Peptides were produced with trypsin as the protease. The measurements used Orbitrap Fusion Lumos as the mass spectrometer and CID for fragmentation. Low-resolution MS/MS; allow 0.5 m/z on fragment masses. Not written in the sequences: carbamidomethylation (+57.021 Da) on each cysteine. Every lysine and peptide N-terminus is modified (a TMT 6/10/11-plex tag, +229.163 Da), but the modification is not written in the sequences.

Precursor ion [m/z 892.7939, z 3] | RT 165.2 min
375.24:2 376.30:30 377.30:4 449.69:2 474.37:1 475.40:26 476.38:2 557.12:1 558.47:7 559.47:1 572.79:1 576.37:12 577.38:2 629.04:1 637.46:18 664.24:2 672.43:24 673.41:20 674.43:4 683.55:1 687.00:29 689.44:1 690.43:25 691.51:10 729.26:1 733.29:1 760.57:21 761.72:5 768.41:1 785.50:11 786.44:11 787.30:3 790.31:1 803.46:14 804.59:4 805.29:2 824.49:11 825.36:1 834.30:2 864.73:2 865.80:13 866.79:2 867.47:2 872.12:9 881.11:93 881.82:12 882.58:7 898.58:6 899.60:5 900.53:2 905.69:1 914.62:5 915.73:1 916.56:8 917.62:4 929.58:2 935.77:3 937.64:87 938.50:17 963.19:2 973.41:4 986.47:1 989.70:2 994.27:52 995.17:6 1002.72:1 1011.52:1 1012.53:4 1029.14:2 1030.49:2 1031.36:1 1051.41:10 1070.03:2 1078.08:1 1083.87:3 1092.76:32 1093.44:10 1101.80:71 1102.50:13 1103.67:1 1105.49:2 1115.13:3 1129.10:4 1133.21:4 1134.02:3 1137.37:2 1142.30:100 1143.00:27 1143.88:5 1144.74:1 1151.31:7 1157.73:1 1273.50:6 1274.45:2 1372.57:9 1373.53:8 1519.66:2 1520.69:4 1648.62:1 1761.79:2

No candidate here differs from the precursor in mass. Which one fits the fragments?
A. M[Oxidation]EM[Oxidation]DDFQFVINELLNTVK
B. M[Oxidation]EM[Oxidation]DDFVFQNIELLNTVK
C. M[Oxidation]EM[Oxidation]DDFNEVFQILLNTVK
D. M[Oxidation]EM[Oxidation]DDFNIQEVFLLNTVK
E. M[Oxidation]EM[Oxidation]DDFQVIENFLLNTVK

C
Count of matched b and y ions: 10 for A, 11 for B, 14 for C, 11 for D and 10 for E.

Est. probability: 0.99
Assigned peaks: 376.30 is y1; 475.40 is y2; 576.37 is y3; 690.43 is y4; 803.46 is y5; 916.56 is y6; 1030.49 is b6; 1273.50 is b8; 637.46 is b8++; 1372.57 is b9; 687.00 is b9++; 1519.66 is b10; 760.57 is b10++; 881.11 is b12++; 937.64 is b13++; 994.27 is b14++; 1051.41 is b15++; 1101.80 is b16++; 558.47 is y3-H2O; 672.43 is y4-H2O; 785.50 is y5-H2O; 898.58 is y6-H2O; 872.12 is b12-H2O++; 1092.76 is b16-H2O++; 1142.30 is b17-H2O++ or y17-NH3++; 476.38 is y2 M+1; 559.47 is y3-H2O M+1; 577.38 is y3 M+1; 691.51 is y4 M+1; 804.59 is y5 M+1; 917.62 is y6 M+1; 1031.36 is b6 M+1; 1274.45 is b8 M+1; 1373.53 is b9 M+1